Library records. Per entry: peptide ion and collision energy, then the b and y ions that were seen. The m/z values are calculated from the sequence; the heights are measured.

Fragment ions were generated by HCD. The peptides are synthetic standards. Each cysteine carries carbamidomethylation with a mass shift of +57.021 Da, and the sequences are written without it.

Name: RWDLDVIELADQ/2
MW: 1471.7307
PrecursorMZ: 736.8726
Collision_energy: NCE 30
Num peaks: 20
147.08 100 y1
262.10 95 y2
333.14 25 y3
343.19 2 b2
393.20 5 b6++
446.22 13 y4
449.74 17 b7++
458.21 12 b3
514.26 18 b8++
570.81 2 b9++
571.30 7 b4
575.27 5 y5
686.33 38 b5
688.35 2 y6
785.39 60 b6
898.48 48 b7
1027.52 100 b8
1140.60 37 b9
1211.64 45 b10
1326.67 35 b11

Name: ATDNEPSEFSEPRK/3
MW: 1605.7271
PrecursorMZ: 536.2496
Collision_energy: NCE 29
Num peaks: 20
173.09 20 b2
288.12 1 b3
308.67 1 y5++
382.21 5 y6++
400.27 18 y3
446.73 1 y7++
490.25 6 y8++
529.31 4 y4
531.20 4 b5
538.77 100 y9++
603.29 12 y10++
616.34 18 y5
660.31 30 y11++
717.83 70 y12++
763.41 17 y6
768.35 15 y13++
892.45 5 y7
979.48 8 y8
1076.54 29 y9
1205.58 1 y10

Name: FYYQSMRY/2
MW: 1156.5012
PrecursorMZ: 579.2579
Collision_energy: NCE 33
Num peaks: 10
182.08 2 y1
311.14 18 b2
338.18 3 y2
424.19 1 y6++
469.22 5 y3
474.20 1 b3
556.25 34 y4
684.31 51 y5
847.38 100 y6
1010.44 17 y7

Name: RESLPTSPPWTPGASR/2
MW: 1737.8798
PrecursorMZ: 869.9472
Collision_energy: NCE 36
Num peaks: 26
175.12 81 y1
262.15 7 y2
286.15 25 b2
373.18 24 b3
390.21 4 y4
483.26 4 b9++
484.75 28 y9++
486.27 43 b4
487.26 68 y5
588.31 8 y6
627.32 13 y12++
684.37 15 b6
727.38 21 y14++
771.40 83 b7
774.39 4 y7
868.45 5 b8
871.44 35 y8
968.49 90 y9
1055.53 25 y10
1151.58 19 b10
1156.57 5 y11
1252.63 45 b11
1253.63 100 y12
1453.74 16 y14
1564.78 7 b15
1582.79 14 y15

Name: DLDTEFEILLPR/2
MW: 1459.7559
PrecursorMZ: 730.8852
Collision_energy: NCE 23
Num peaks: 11
175.12 18 y1
229.12 29 b2
272.17 100 y2
385.26 61 y3
498.34 27 y4
616.83 19 y10++
887.53 17 y7
963.43 19 b8
1076.51 30 b9
1189.60 21 b10
1232.65 15 y10

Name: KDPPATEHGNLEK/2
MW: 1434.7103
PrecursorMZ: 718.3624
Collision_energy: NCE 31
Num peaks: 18
147.11 3 y1
244.13 7 b2
276.16 1 y2
341.18 2 b3
524.25 3 b10++
548.28 8 y10++
560.30 2 y5
580.79 1 b11++
596.80 100 y11++
645.31 4 b12++
654.31 5 y12++
697.36 2 y6
927.45 2 y8
998.49 2 y9
1047.49 1 b10
1095.54 9 y10
1192.60 15 y11
1307.62 2 y12

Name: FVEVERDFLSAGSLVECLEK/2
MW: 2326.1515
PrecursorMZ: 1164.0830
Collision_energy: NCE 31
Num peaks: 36
147.11 52 y1
247.14 21 b2
276.16 51 y2
376.19 24 b3
389.24 38 y3
549.27 95 y4
611.81 8 b10++
675.84 15 b12++
678.31 100 y5
719.35 28 b13++
760.40 14 b6
775.90 9 b14++
777.38 38 y6
825.43 7 b15++
862.44 21 y15++
875.43 36 b7
890.47 29 y7
976.49 26 y17++
977.50 26 y8
1022.49 32 b8
1034.52 32 y9
1041.01 11 y18++
1105.56 21 y10
1135.58 83 b9
1192.59 40 y11
1222.61 26 b10
1293.65 41 b11
1305.67 16 y12
1350.67 18 b12
1437.70 33 b13
1452.74 13 y13
1550.78 40 b14
1567.77 9 y14
1649.85 52 b15
1778.90 43 b16
1938.93 7 b17

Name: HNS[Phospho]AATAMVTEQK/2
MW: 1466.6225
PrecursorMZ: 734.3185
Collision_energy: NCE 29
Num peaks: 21
147.11 24 y1
252.11 100 b2
275.17 34 y2
404.21 13 y3
419.11 12 b3
505.26 64 y4
561.18 25 b5
604.33 20 y5
733.27 15 b7
735.37 20 y6
806.41 18 y7
864.31 31 b8
907.46 29 y8
963.38 37 b9
978.49 27 y9
1049.53 29 y10
1064.42 7 b10
1193.47 18 b11
1216.53 24 y11
1321.52 11 b12
1330.57 11 y12

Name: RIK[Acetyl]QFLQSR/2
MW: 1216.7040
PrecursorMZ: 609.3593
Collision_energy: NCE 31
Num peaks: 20
175.12 70 y1
262.15 13 y2
270.19 5 b2
284.68 10 b4++
358.22 22 b5++
390.21 5 y3
414.76 9 b6++
440.30 18 b3
503.29 12 y4
522.30 5 b8++
531.31 5 y8++
568.36 49 b4
650.36 19 y5
715.42 76 b5
778.42 24 y6
828.51 100 b6
948.53 46 y7
956.57 72 b7
1043.60 42 b8
1061.61 73 y8

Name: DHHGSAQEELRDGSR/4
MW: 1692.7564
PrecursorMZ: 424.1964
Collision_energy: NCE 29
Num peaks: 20
175.12 9 y1
195.58 13 b3++
224.09 4 b4++
253.09 4 b2
267.61 22 b5++
303.12 14 b6++
319.17 19 y3
352.20 45 y6++
367.15 9 b7++
390.15 4 b3
416.72 32 y7++
434.20 5 y4
447.17 3 b4
481.24 100 y8++
534.21 12 b5
545.27 52 y9++
580.79 21 y10++
605.24 14 b6
624.30 4 y11++
733.30 4 b7

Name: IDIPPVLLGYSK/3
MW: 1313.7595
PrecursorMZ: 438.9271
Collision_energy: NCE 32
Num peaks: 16
147.11 26 y1
199.11 13 y3++
229.12 7 b2
234.14 21 y2
284.16 15 y5++
342.20 21 b3
397.21 10 y3
454.23 100 y4
487.29 22 y9++
536.31 48 b5
567.31 67 y5
635.38 94 b6
680.40 49 y6
748.46 24 b7
779.47 13 y7
876.52 13 y8

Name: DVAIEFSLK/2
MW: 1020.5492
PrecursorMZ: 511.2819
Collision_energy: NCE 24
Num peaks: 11
147.11 1 y1
215.10 44 b2
286.14 20 b3
347.23 2 y3
368.72 1 y6++
399.22 2 b4
404.23 4 y7++
494.30 6 y4
623.34 26 y5
736.42 28 y6
807.46 100 y7

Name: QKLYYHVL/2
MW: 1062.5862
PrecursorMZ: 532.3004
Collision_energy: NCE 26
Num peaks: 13
132.10 12 y1
231.17 41 y2
257.16 5 b2
368.23 32 y3
370.24 15 b3
417.22 41 b6++
466.75 49 b7++
468.27 15 y7++
531.29 51 y4
694.36 68 y5
696.37 5 b5
807.44 100 y6
833.43 24 b6

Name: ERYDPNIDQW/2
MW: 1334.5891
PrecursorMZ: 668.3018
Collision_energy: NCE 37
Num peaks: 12
205.10 16 y1
286.15 8 b2
333.16 2 y2
388.17 2 b6++
444.71 2 b7++
449.21 3 b3
564.24 100 b4
661.29 7 b5
775.34 57 b6
888.42 7 b7
1003.45 36 b8
1131.51 6 b9